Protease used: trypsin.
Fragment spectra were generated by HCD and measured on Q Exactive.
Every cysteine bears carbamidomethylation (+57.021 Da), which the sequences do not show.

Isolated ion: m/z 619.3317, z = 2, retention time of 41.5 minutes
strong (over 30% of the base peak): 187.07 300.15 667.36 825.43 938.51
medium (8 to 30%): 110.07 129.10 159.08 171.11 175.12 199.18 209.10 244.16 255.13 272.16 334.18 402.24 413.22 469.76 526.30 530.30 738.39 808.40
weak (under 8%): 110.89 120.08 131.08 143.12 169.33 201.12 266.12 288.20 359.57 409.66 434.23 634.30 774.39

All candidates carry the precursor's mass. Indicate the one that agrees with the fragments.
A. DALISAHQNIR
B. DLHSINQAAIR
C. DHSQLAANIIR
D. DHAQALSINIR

Option A, DALISAHQNIR.

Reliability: 99%
Assigned peaks:
y7 825.43
b3 300.15
b2 187.07
y5 667.36
y8 938.51
y7 2+ 413.22
a2 159.08
y6 738.39
imm(H) 110.07
y5 2+ 334.18
y1 175.12
y4 530.30
a3 272.16
y8 2+ 469.76
y9 2+ 526.30
y3 402.24
internal AH 209.10
y7-NH3 808.40
y2 288.20
internal HQ 266.12
internal IS 201.12